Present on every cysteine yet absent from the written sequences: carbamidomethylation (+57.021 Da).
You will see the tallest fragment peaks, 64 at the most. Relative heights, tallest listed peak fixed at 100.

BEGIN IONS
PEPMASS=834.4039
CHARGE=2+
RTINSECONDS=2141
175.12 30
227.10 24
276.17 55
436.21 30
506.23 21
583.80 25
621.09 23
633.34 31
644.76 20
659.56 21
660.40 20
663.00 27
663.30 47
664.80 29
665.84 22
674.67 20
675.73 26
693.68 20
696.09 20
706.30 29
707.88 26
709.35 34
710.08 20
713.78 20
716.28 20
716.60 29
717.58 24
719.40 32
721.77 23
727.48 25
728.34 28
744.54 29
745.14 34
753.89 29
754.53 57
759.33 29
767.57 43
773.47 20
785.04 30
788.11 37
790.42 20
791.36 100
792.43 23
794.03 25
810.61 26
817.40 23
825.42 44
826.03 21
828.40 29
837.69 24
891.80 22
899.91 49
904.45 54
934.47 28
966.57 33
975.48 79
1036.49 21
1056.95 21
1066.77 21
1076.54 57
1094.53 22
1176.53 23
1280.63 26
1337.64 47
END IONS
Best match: AASTGGFTALGASGAGDTR (0.99)
PTMs: none
Elemental formula: C68H110N22O27
Calculated mass: 1666.7911 Da
Intensity explained: 25%
Backbone bonds with an ion: 9 of 18
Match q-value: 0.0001
Species: Toxoplasma gondii
Neutral mass: 1666.793 Da
Order not fixed by the main ion series: A1-T4, G6-F7, G11-A12, S13-D17
Peak labels:
m/z 791.36: y9
m/z 975.48: y11
m/z 1076.54: y12
m/z 276.17: y2
m/z 904.45: y10
m/z 1337.64: y15
m/z 663.30: y7
m/z 175.12: y1
m/z 1280.63: y14

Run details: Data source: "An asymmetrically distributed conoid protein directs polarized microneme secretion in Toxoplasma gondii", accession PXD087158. Organism: Toxoplasma gondii ME49. Experimental condition: extract: streptavidin enrichment of biotinylated proteins, in-gel tryptic digest. Digested with trypsin.